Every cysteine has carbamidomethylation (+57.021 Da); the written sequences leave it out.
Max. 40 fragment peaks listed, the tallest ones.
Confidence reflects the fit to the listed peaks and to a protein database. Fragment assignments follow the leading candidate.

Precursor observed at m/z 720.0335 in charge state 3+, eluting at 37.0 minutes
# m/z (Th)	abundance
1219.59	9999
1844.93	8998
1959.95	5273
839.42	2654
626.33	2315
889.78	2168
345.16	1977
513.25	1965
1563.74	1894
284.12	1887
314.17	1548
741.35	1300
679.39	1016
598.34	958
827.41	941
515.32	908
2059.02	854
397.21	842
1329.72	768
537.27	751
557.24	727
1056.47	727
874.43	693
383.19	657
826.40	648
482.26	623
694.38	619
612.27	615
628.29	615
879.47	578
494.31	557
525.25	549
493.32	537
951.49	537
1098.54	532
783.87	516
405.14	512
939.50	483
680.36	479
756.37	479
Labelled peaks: 493.32 y4, 679.39 y6 +AD, 1219.59 y11, 1563.74 y14 +CAL, 874.43 y16^2+ +AI, 1844.93 y17 +P, 1959.95 y18 +D, 2059.02 y19 +V, 314.17 b3 +VVD, 482.26 b5 +PA, 826.40 b8 +ICA, 939.50 b9 +L, 284.12 DPA internal, 345.16 AIC internal, 513.25 PAICA internal, 626.33 PAICAL internal
Likeliest peptide: VVDPAICALPEDAQADFAKK
Probability correct: 99%
Other possibilities: n/a
Mods: only the fixed ones; Calculated monoisotopic mass: 2157.0776 Da; Mass error: +0.5 ppm; Share of listed intensity explained: 67%; Cleavages seen: 10 of 19; Protein: phosphoserine transaminase (CCNA_03323, A0A0H3CCZ2); Species: Caulobacter vibrioides; Observed mass: 2157.079 Da

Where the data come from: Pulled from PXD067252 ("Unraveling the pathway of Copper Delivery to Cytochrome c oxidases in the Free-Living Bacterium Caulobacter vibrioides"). The sample was sourced from Caulobacter vibrioides NA1000. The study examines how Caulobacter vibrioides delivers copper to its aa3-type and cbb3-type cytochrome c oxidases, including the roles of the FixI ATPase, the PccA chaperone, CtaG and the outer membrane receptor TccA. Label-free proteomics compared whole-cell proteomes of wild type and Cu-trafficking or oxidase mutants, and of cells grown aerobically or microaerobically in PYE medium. The sample: strain: NA1000; material: whole cells. The enzyme used for digestion was trypsin. Measured on timsTOF Pro.